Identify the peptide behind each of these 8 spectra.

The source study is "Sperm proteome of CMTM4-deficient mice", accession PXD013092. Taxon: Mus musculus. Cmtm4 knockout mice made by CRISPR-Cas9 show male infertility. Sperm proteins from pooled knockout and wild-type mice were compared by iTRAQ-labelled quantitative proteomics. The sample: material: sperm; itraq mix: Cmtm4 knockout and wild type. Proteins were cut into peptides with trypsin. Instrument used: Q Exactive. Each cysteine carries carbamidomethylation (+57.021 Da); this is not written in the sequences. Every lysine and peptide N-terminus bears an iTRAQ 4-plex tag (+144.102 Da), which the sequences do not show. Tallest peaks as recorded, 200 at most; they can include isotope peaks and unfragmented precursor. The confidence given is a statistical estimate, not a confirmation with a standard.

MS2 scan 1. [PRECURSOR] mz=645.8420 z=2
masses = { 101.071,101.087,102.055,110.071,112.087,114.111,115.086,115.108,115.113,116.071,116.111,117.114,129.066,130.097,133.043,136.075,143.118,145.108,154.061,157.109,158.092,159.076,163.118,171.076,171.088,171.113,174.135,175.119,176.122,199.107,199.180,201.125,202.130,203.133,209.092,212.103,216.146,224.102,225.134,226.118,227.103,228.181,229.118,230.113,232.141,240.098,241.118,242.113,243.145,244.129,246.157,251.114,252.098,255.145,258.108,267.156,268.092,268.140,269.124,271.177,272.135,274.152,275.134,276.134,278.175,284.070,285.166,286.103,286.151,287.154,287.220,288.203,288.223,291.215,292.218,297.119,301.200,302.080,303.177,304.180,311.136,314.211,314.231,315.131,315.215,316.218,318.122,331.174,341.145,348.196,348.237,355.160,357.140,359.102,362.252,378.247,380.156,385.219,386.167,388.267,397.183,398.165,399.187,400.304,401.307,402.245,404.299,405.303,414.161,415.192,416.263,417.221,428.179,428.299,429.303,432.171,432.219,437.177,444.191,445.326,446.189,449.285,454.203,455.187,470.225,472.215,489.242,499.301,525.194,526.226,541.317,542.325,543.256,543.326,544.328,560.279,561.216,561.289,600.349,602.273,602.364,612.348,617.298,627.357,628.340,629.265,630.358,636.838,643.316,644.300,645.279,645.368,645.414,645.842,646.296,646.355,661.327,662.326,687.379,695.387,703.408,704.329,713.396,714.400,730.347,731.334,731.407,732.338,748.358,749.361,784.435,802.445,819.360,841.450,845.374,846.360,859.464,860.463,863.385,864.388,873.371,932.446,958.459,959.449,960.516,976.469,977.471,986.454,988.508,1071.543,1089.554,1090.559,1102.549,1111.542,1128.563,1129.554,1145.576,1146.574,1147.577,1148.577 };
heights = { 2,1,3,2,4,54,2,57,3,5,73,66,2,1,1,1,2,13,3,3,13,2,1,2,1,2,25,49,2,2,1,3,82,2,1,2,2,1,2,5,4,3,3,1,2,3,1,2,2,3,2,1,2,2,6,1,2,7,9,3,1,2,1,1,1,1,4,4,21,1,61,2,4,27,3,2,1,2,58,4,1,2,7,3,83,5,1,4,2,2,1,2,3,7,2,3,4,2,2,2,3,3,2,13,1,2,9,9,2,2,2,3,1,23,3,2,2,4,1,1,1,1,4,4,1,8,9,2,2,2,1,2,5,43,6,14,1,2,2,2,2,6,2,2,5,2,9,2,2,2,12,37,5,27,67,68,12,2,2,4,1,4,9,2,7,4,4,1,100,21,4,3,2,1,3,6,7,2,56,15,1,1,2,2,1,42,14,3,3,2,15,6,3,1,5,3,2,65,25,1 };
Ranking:
  GIIDSTAGEQR - high, 99%
Annotation: 101.071 immonium Q, 102.055 immonium E, 112.087 immonium R-NH3, 114.111 reporter, 115.108 reporter, 115.113 reporter, 116.111 reporter, 117.114 reporter, 129.066 internal AG, 145.108 tag ion, 157.109 y1-H2O, 158.092 y1-NH3, 174.135 a1, 175.119 y1, 176.122 y1 isotope, 201.125 internal ID-CO, 202.130 b1, 203.133 b1 isotope, 212.103 internal TAG-H2O, 229.118 internal ID, 230.113 internal TAG, 240.098 internal EQ-H2O, 258.108 internal EQ, 285.166 y2-H2O, 286.151 y2-NH3, 287.154 y2-NH3 isotope, 287.220 a2, 288.223 a2 isotope, 297.119 internal GEQ-H2O, 303.177 y2, 304.180 y2 isotope, 315.131 internal GEQ, 315.215 b2, 316.218 b2 isotope, 386.167 internal AGEQ, 400.304 a3, 401.307 a3 isotope, 415.192 y3-NH3, 428.299 b3, 429.303 b3 isotope, 432.219 y3, 472.215 y4-NH3, 489.242 y4, 543.256 y5-NH3, 543.326 b4, 544.328 b4 isotope, 560.279 y5, 602.364 a5, 612.348 b5-H2O, 630.358 b5, 636.838 precursor-H2O++, 643.316 y6-H2O, 645.842 precursor++, 661.327 y6, 662.326 y6 isotope, 703.408 a6, 713.396 b6-H2O, 714.400 b6-H2O isotope, 730.347 y7-H2O, 731.334 y7-NH3, 731.407 b6, 732.338 y7-NH3 isotope, 748.358 y7, 749.361 y7 isotope, 784.435 b7-H2O, 802.445 b7, 841.450 b8-H2O, 845.374 y8-H2O, 846.360 y8-NH3, 859.464 b8, 860.463 b8 isotope, 863.385 y8, 864.388 y8 isotope, 958.459 y9-H2O, 959.449 y9-NH3, 960.516 a9, 976.469 y9, 977.471 y9 isotope, 988.508 b9, 1071.543 y10-H2O, 1089.554 y10, 1090.559 y10 isotope

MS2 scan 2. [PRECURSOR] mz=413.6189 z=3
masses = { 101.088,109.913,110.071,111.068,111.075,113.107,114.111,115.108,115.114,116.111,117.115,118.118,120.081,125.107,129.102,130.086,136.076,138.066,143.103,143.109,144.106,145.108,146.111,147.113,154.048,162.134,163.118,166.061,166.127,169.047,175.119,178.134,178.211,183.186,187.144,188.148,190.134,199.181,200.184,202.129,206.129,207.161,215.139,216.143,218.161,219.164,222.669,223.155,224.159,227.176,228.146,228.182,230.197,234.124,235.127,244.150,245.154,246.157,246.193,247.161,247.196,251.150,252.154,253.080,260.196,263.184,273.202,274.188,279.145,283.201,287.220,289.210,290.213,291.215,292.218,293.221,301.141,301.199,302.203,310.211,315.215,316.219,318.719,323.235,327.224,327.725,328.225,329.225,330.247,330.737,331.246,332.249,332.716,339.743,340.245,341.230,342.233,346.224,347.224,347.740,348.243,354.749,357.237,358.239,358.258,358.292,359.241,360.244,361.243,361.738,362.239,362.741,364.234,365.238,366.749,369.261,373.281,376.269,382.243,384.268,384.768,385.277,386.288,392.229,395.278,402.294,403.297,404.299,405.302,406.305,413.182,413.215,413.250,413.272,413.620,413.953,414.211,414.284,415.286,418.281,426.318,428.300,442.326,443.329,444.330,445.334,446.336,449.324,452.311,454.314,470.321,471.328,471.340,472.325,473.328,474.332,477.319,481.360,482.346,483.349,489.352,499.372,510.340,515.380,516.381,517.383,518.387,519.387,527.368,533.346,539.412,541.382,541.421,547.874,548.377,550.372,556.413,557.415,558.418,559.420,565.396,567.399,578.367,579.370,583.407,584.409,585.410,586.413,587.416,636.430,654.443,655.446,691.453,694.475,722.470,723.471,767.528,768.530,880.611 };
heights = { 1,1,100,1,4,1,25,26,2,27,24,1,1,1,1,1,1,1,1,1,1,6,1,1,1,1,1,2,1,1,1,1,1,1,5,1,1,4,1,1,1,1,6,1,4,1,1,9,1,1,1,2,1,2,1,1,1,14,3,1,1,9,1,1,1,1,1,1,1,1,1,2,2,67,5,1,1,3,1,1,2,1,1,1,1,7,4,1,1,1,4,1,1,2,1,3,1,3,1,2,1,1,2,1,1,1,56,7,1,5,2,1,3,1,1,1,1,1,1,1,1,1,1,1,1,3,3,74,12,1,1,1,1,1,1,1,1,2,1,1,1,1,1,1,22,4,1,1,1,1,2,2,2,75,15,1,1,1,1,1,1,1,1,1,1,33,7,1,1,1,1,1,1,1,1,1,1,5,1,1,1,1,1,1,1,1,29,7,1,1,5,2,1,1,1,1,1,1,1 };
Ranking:
  TLILHLLK - high, 99%
Annotation: 110.071 immonium H, 111.075 immonium H isotope, 114.111 reporter, 115.108 reporter, 115.114 reporter, 116.111 reporter, 117.115 reporter, 118.118 reporter isotope, 145.108 tag ion, 146.111 tag ion isotope, 199.181 internal LI-CO, 200.184 internal LI-CO isotope, 218.161 a1, 219.164 a1 isotope, 223.155 internal LH-CO, 224.159 internal LH-CO isotope, 227.176 internal LI, 246.157 b1, 247.161 b1 isotope, 251.150 internal LH, 252.154 internal LH isotope, 273.202 y1-H2O, 274.188 y1-NH3, 291.215 y1, 292.218 y1 isotope, 293.221 y1 2nd isotope, 327.725 y4++, 328.225 y4++ isotope, 331.246 a2, 332.249 a2 isotope, 341.230 b2-H2O, 342.233 b2-H2O isotope, 359.241 b2, 360.244 b2 isotope, 361.738 b5++, 362.239 b5++ isotope, 362.741 b5++ 2nd isotope, 364.234 internal ILH, 365.238 internal ILH isotope, 384.268 y5++, 384.768 y5++ isotope, 386.288 y2-H2O, 404.299 y2, 405.302 y2 isotope, 406.305 y2 2nd isotope, 413.620 precursor+++, 413.953 precursor+++ isotope, 418.281 b6++, 444.330 a3, 445.334 a3 isotope, 446.336 a3 2nd isotope, 454.314 b3-H2O, 472.325 b3, 473.328 b3 isotope, 474.332 b3 2nd isotope, 477.319 internal LILH, 499.372 y3-H2O, 517.383 y3, 518.387 y3 isotope, 519.387 y3 2nd isotope, 557.415 a4, 558.418 a4 isotope, 559.420 a4 2nd isotope, 567.399 b4-H2O, 585.410 b4, 586.413 b4 isotope, 587.416 b4 2nd isotope, 636.430 y4-H2O, 654.443 y4, 655.446 y4 isotope, 694.475 a5, 722.470 b5, 723.471 b5 isotope, 767.528 y5, 768.530 y5 isotope, 880.611 y6

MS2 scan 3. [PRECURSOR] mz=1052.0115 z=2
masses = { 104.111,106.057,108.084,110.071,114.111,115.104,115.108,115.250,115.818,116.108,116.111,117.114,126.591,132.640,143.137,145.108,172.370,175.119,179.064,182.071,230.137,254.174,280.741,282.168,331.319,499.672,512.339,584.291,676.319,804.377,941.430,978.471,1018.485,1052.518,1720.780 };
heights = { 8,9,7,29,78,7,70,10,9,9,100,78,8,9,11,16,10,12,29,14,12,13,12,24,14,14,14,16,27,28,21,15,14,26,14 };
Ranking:
  HLNSHMNALHQGMQANR - fairly high, 90%
Annotation: 110.071 immonium H, 114.111 reporter, 115.104 reporter, 115.108 reporter, 116.108 reporter, 116.111 reporter, 117.114 reporter, 145.108 tag ion, 175.119 y1, 254.174 a1, 282.168 b1, 676.319 y6, 804.377 y7, 941.430 y8, 978.471 b7

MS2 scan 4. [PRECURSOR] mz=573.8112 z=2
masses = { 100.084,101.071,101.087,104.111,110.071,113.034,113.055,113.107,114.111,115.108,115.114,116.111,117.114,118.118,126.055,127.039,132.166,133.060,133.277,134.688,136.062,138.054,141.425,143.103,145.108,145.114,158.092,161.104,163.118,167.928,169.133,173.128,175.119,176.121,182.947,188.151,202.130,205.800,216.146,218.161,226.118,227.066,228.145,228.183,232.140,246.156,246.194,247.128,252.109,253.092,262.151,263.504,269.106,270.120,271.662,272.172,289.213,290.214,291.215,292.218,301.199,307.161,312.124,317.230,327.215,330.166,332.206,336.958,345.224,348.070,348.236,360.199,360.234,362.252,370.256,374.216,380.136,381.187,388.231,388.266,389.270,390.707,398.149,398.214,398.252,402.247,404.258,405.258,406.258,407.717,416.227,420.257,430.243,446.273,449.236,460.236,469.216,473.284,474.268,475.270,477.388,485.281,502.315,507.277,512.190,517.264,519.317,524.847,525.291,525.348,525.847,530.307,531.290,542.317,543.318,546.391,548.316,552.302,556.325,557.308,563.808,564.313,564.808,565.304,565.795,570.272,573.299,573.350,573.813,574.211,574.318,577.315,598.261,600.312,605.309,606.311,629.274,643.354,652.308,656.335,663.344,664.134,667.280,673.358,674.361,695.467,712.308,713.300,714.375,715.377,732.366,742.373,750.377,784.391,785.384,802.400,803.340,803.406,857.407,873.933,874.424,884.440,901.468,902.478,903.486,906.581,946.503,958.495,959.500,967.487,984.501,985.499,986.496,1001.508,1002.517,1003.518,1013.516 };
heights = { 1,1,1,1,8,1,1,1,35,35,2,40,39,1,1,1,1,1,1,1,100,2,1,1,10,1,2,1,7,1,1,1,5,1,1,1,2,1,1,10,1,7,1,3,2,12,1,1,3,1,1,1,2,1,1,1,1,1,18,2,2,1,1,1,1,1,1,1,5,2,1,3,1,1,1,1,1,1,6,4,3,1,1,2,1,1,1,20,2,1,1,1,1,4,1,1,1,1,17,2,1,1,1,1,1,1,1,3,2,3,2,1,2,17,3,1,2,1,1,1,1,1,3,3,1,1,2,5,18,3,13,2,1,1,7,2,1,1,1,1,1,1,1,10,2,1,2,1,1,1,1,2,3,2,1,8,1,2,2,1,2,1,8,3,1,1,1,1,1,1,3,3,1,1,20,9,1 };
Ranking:
  TVEMHNK - high, 99%
Annotation: 110.071 immonium H, 114.111 reporter, 115.108 reporter, 115.114 reporter, 116.111 reporter, 117.114 reporter, 118.118 reporter isotope, 145.108 tag ion, 218.161 a1, 246.156 b1, 252.109 internal HN, 269.106 internal MH, 291.215 y1, 292.218 y1 isotope, 317.230 a2, 327.215 b2-H2O, 345.224 b2, 380.136 internal EMH-H2O, 388.231 y2-NH3, 398.149 internal EMH, 405.258 y2, 406.258 y2 isotope, 446.273 a3, 474.268 b3, 475.270 b3 isotope, 512.190 internal EMHN, 525.291 y3-NH3, 542.317 y3, 543.318 y3 isotope, 564.808 precursor-H2O++, 573.813 precursor++, 574.318 precursor++ isotope, 577.315 a4, 605.309 b4, 606.311 b4 isotope, 656.335 y4-NH3, 673.358 y4, 674.361 y4 isotope, 714.375 a5, 715.377 a5 isotope, 742.373 b5, 784.391 y5-H2O, 802.400 y5, 803.406 y5 isotope, 884.440 y6-NH3, 901.468 y6, 902.478 y6 isotope, 903.486 y6 2nd isotope

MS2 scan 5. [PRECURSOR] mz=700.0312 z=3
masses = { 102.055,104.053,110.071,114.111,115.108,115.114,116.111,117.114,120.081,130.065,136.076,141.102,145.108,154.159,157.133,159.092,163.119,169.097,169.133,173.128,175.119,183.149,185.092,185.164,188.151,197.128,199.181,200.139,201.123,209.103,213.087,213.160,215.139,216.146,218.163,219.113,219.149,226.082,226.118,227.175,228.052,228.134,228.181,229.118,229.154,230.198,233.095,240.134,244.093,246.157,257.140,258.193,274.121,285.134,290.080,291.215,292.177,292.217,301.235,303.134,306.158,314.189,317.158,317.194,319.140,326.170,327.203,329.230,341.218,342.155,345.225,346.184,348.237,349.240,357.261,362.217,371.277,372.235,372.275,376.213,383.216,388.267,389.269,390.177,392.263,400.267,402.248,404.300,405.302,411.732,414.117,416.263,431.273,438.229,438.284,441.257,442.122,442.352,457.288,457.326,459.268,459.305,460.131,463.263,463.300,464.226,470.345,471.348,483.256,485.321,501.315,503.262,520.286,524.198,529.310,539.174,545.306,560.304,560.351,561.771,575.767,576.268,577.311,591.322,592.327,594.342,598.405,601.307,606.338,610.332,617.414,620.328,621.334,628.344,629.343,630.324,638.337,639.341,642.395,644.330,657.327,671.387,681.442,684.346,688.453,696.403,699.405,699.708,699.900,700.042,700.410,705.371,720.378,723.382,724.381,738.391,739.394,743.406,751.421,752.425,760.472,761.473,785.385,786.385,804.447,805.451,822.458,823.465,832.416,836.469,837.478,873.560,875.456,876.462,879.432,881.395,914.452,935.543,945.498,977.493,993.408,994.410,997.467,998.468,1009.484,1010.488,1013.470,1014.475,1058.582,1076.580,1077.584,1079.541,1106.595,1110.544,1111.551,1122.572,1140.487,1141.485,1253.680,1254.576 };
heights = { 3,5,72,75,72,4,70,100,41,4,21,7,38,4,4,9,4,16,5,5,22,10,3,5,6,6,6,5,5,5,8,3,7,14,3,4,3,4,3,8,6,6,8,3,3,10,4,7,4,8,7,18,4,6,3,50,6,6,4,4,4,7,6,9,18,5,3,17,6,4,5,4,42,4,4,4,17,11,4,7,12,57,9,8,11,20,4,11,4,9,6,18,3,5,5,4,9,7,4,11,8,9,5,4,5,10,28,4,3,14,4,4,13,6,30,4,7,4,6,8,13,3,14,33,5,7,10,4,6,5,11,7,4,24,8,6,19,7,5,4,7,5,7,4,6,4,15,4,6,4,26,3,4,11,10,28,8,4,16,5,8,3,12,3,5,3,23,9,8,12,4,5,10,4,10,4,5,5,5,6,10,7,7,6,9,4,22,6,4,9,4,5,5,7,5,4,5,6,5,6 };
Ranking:
  LLVFATDDGFHFAGDGK - high, 99%
Annotation: 110.071 immonium H, 114.111 reporter, 115.108 reporter, 115.114 reporter, 116.111 reporter, 117.114 reporter, 120.081 immonium F, 145.108 tag ion, 230.198 a1, 244.093 internal AGD, 258.193 b1, 291.215 y1, 292.217 y1 isotope, 342.155 internal GFH, 348.237 y2, 349.240 y2 isotope, 371.277 b2, 438.229 y7++, 442.352 a3, 463.263 y3, 470.345 b3, 471.348 b3 isotope, 503.262 y4-NH3, 520.286 y4, 591.322 y5, 592.327 y5 isotope, 617.414 b4, 688.453 b5, 720.378 y6-H2O, 738.391 y6, 739.394 y6 isotope, 875.456 y7, 876.462 y7 isotope, 1076.580 b9, 1077.584 b9 isotope, 1079.541 y9

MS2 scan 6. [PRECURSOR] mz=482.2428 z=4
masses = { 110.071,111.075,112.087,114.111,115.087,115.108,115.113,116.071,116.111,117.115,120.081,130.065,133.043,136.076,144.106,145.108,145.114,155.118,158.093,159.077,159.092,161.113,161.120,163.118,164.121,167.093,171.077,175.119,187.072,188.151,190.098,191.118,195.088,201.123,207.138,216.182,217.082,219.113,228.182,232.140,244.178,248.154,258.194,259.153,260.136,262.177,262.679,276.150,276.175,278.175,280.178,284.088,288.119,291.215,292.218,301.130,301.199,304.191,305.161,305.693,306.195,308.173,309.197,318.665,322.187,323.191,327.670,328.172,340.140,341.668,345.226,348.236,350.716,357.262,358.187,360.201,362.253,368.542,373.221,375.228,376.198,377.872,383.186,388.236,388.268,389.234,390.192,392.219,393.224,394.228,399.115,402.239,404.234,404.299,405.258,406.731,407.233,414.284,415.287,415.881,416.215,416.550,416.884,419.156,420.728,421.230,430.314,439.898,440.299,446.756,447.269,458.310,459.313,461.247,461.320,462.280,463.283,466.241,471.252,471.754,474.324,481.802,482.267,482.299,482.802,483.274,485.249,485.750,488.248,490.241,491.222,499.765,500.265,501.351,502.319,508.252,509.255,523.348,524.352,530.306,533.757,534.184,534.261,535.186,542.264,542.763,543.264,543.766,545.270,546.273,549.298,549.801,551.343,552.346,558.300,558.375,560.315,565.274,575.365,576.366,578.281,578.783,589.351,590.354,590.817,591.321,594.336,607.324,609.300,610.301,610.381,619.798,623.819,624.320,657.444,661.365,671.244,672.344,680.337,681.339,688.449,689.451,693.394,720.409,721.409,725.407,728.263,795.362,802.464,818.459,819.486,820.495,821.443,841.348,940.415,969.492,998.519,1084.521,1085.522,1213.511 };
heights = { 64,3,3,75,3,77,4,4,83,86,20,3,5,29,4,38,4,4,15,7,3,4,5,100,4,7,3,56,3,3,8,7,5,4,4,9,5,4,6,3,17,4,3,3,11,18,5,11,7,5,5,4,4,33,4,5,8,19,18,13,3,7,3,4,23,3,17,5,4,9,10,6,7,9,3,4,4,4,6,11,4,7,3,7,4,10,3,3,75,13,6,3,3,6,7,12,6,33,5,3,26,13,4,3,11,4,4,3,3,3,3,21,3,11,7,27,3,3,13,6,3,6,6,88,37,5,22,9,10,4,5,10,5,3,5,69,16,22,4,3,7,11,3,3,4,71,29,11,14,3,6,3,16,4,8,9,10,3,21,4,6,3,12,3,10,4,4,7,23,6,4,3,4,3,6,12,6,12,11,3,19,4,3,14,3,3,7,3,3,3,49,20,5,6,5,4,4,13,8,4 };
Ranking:
  DIDGHM(ox)VCLDKYR - high, 99%
Annotation: 110.071 immonium H, 111.075 immonium H isotope, 112.087 immonium R-NH3, 114.111 reporter, 115.108 reporter, 115.113 reporter, 116.111 reporter, 117.115 reporter, 133.043 immonium C(cam), 136.076 immonium Y, 145.108 tag ion, 158.093 y1-NH3, 175.119 y1, 232.140 a1, 260.136 b1, 305.693 y3++, 306.195 y3++ isotope, 341.668 b5++, 345.226 a2, 373.221 b2, 466.241 precursor-CH4SO++++, 488.248 b3, 499.765 y6++, 500.265 y6++ isotope, 545.270 b4, 546.273 b4 isotope, 549.298 y7++, 549.801 y7++ isotope, 610.381 y3, 725.407 y4, 998.519 y6

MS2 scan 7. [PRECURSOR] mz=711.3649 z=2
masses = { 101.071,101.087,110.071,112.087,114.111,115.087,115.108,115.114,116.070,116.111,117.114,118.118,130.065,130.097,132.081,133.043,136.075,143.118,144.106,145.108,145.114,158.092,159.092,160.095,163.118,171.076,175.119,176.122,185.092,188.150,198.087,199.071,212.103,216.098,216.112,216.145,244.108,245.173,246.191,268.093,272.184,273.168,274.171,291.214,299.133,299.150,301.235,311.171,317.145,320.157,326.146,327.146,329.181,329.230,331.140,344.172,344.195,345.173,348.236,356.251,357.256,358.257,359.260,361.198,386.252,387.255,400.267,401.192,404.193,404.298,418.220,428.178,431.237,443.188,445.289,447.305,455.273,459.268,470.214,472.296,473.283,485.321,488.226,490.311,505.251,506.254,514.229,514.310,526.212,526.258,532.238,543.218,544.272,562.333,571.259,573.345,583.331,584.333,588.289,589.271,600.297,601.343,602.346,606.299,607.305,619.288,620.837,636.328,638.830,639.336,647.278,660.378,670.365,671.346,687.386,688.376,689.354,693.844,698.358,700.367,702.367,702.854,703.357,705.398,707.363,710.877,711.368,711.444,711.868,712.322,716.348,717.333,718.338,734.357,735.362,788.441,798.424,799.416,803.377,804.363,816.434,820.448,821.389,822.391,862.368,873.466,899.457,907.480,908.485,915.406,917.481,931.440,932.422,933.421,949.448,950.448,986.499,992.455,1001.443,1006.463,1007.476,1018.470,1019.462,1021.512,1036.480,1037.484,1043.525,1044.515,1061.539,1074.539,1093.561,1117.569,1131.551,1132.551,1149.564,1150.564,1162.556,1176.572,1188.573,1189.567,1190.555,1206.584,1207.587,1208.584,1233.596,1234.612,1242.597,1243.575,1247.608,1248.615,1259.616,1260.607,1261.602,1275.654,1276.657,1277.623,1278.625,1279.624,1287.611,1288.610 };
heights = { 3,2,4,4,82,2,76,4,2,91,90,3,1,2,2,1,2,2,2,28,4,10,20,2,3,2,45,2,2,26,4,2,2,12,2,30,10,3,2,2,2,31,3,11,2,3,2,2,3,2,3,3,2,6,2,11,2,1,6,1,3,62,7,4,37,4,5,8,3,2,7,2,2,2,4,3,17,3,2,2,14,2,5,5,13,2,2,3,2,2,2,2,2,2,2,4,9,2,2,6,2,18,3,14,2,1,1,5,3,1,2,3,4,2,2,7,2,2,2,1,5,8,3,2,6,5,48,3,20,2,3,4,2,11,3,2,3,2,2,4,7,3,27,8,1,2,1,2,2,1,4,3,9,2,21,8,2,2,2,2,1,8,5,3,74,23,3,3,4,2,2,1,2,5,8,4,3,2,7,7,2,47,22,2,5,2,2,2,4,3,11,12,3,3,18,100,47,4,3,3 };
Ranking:
  AGLSQSQTSGWR - high, 99%
Annotation: 101.071 immonium Q, 112.087 immonium R-NH3, 114.111 reporter, 115.108 reporter, 115.114 reporter, 116.111 reporter, 117.114 reporter, 118.118 reporter isotope, 145.108 tag ion, 158.092 y1-NH3, 159.092 immonium W, 160.095 immonium W isotope, 175.119 y1, 176.122 y1 isotope, 188.150 a1, 198.087 internal SQ-H2O, 216.098 internal SQ, 216.112 internal GW-CO, 216.145 b1, 244.108 internal GW, 245.173 a2, 273.168 b2, 274.171 b2 isotope, 299.133 internal SQT-H2O, 311.171 internal LSQ-H2O, 317.145 internal SQT, 329.181 internal LSQ, 331.140 internal SGW, 344.172 y2-NH3, 345.173 y2-NH3 isotope, 358.257 a3, 359.260 a3 isotope, 361.198 y2, 386.252 b3, 387.255 b3 isotope, 401.192 y3-NH3, 418.220 y3, 445.289 a4, 455.273 b4-H2O, 473.283 b4, 488.226 y4-NH3, 505.251 y4, 506.254 y4 isotope, 573.345 a5, 583.331 b5-H2O, 584.333 b5-H2O isotope, 588.289 y5-H2O, 589.271 y5-NH3, 601.343 b5, 602.346 b5 isotope, 606.299 y5, 607.305 y5 isotope, 660.378 a6, 670.365 b6-H2O, 671.346 b6-NH3, 688.376 b6, 702.367 precursor-H2O++, 702.854 precursor-NH3++, 703.357 precursor-NH3++ isotope, 711.368 precursor++, 711.868 precursor++ isotope, 716.348 y6-H2O, 717.333 y6-NH3, 718.338 y6-NH3 isotope, 734.357 y6, 735.362 y6 isotope, 788.441 a7, 798.424 b7-H2O, 803.377 y7-H2O, 804.363 y7-NH3, 816.434 b7, 821.389 y7, 822.391 y7 isotope, 917.481 b8, 931.440 y8-H2O, 932.422 y8-NH3, 933.421 y8-NH3 isotope, 949.448 y8, 950.448 y8 isotope, 986.499 b9-H2O, 1018.470 y9-H2O, 1036.480 y9, 1037.484 y9 isotope, 1043.525 b10-H2O, 1044.515 b10-NH3, 1061.539 b10, 1131.551 y10-H2O, 1149.564 y10, 1150.564 y10 isotope, 1188.573 y11-H2O, 1189.567 y11-NH3, 1206.584 y11, 1207.587 y11 isotope, 1208.584 y11 2nd isotope, 1247.608 b11, 1248.615 b11 isotope

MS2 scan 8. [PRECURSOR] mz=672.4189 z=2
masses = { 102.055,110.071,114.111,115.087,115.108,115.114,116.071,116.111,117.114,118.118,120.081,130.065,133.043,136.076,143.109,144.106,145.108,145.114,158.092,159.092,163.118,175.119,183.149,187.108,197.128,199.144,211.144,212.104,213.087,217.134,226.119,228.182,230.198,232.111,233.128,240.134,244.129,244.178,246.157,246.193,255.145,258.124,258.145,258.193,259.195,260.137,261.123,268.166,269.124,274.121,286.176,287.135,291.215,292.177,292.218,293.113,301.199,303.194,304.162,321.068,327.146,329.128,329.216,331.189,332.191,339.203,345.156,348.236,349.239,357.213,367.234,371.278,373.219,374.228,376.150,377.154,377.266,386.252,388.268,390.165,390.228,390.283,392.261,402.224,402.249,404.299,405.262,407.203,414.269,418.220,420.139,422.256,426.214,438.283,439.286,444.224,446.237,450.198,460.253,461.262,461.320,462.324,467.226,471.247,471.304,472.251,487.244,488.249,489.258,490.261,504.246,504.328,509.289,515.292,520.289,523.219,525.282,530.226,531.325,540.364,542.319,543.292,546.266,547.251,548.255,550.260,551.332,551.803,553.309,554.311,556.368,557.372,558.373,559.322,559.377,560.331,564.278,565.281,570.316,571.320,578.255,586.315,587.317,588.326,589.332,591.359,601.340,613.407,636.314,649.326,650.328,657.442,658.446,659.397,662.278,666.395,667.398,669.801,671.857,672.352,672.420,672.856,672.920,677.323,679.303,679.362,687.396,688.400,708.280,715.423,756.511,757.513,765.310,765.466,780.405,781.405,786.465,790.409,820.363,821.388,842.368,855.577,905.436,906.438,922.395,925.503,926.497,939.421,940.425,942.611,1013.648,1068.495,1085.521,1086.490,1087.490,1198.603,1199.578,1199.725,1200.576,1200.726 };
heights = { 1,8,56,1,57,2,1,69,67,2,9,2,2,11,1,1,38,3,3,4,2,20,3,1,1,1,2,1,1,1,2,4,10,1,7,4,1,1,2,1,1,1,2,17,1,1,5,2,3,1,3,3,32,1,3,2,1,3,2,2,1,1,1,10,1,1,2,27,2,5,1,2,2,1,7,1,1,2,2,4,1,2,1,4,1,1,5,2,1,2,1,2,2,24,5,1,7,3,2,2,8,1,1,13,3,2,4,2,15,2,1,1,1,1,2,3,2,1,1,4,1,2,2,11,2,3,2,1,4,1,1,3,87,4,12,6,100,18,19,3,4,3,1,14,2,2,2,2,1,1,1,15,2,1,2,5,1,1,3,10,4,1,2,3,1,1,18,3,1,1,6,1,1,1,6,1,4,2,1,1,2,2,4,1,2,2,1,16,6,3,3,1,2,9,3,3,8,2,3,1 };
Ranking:
  WASVVVPLGK - high, 99%
Annotation: 114.111 reporter, 115.108 reporter, 115.114 reporter, 116.111 reporter, 117.114 reporter, 118.118 reporter isotope, 145.108 tag ion, 159.092 immonium W, 240.134 internal ASV-H2O, 258.145 internal ASV, 268.166 internal PLG, 286.176 internal SVV, 291.215 y1, 292.218 y1 isotope, 303.194 a1, 331.189 b1, 332.191 b1 isotope, 348.236 y2, 349.239 y2 isotope, 357.213 internal ASVV, 367.234 internal VPLG, 374.228 a2, 402.224 b2, 461.262 a3, 461.320 y3, 462.324 y3 isotope, 471.247 b3-H2O, 472.251 b3-H2O isotope, 489.258 b3, 490.261 b3 isotope, 540.364 y4-H2O, 558.373 y4, 559.377 y4 isotope, 560.331 a4, 570.316 b4-H2O, 571.320 b4-H2O isotope, 588.326 b4, 589.332 b4 isotope, 657.442 y5, 658.446 y5 isotope, 659.397 a5, 672.420 precursor++, 672.920 precursor++ isotope, 687.396 b5, 688.400 b5 isotope, 756.511 y6, 757.513 y6 isotope, 786.465 b6, 855.577 y7, 942.611 y8, 1013.648 y9